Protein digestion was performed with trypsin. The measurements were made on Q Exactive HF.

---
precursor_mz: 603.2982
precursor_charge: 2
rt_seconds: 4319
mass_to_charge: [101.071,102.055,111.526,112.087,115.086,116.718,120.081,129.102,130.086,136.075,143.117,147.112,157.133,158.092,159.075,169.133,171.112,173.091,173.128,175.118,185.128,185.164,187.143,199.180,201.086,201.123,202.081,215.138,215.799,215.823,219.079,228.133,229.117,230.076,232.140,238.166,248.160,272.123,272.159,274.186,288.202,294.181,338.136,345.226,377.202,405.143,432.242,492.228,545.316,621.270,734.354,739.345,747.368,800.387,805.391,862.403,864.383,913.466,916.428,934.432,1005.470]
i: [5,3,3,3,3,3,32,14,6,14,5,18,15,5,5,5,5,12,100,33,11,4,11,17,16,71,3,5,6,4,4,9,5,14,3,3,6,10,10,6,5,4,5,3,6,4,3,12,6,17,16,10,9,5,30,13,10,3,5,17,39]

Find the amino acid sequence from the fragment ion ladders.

The neutral mass of the precursor (m/z 603.2982, 2+) is 1204.582 Da.

Stepping through the y ions from the C-terminus, beginning from water plus a proton (19.018):
y1 147.112: +128.094 = K
y2 248.160: +101.048 = T
y3 377.202: +129.042 = E
y4 492.228: +115.026 = D
y5 621.270: +129.042 = E
y6 734.354: +113.084 = L/I
y7 805.391: +71.037 = A
y8 934.432: +129.041 = E
y9 1005.470: +71.038 = A
The gap from the last y ion to the whole peptide (MH+) is 200.12, which corresponds to possibly L/I + S, or T + V (order not shown)

The b ions, taken from the N-terminus, build up from a proton (1.007):
b2 201.123: +200.116 = possibly L/I + S, or T + V (order not shown)
b3 272.159: +71.036 = A

The steps fix [200.116 Da]AEALEDETK, where a mass stands for residues that they leave open. Mass does not tell L from I, so L stands for either.

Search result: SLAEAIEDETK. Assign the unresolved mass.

200.116: SL, 200.116 by calculation
Its calculated mass is 1204.582 Da, and the precursor gives 1204.582.

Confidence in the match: very strong, 99%
Fragment assignments: a2 (173.128), b2 (201.123), y9 (1005.470), y7 (805.391), y1 (147.112), y5 (621.270), y8 (934.432), int. AE (201.086), y6 (734.354), int. LA-CO (157.133), y1-H2O (129.102), int. AE-CO (173.091), y4 (492.228), int. LA (185.128), b3 (272.159), int. AEA (272.123), y2 (248.160), y3 (377.202), y1-NH3 (130.086), y8-H2O (916.428), immonium E (102.055)